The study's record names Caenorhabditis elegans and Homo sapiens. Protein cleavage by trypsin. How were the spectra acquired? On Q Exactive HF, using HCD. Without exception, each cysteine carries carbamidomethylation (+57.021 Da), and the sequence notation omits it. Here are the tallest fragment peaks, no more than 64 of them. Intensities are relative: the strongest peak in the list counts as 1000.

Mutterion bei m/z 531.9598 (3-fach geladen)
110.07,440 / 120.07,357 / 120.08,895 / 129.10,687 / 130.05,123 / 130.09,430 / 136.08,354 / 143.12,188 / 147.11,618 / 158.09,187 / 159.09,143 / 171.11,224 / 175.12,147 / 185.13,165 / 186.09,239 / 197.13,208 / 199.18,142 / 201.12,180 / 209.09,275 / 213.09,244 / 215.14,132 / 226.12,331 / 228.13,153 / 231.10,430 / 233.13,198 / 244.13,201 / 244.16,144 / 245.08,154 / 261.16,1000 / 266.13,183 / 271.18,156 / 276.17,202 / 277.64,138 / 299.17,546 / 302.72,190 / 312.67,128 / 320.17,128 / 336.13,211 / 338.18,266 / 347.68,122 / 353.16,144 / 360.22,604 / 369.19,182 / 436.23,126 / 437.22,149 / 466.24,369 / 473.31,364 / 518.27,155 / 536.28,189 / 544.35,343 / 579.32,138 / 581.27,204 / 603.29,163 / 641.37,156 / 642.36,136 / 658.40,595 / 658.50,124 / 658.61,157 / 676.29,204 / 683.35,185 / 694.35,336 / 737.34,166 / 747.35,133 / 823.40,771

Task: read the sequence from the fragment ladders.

The precursor m/z of 531.9598 at charge 3+ translates to a neutral mass of 1592.858 Da.

y series from the C-terminal end, starting value H2O + H+ (19.018):
y1 147.11: +128.09 = K
y2 261.16: +114.05 = N
y3 360.22: +99.06 = V
y4 473.31: +113.09 = L/I
y5 544.35: +71.04 = A
y6 658.40: +114.05 = N
MH+ exceeds the last y ion by 935.46, corresponding to a gap, not read here

Take a proton (1.007) as the start and read the b series from the N-terminus:
b2 201.12: +200.11 = a gap that could be L/I + S, or T + V
b3 338.18: +137.06 = H
b4 466.24: +128.06 = Q
b5 579.32: +113.08 = L/I
b6 694.35: +115.03 = D
b7 823.40: +129.05 = E

The complement of y 658.40 lies 113.07 from b 823.40: L/I

These singly charged ions give only part of the sequence: [gap 200.11]HQLDELNALVNK. Leu and Ile weigh the same, so both are written L.

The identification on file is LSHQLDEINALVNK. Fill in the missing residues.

LS weighs 200.116, for the gap of 200.11.
Whole peptide: calculated 1592.852 Da, measured 1592.858.

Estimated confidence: 99%
Fragment ions: immonium H = 110.07 | y1-H2O+ = 129.10 | y1-NH3+ = 130.09 | y1+ = 147.11 | NA-CO internal = 158.09 | AL internal = 185.13 | NA internal = 186.09 | b2+ = 201.12 | IN internal = 228.13 | y2-NH3+ = 244.13 | DE internal = 245.08 | y2+ = 261.16 | HQ internal = 266.13 | INA internal = 299.17 | b3-H2O+ = 320.17 | b3+ = 338.18 | b6++ = 347.68 | SHQ internal = 353.16 | y3+ = 360.22 | b4+ = 466.24 | y4+ = 473.31 | y5+ = 544.35 | b5+ = 579.32 | y6-NH3+ = 641.37 | y6+ = 658.40 | b6+ = 694.35 | b7+ = 823.40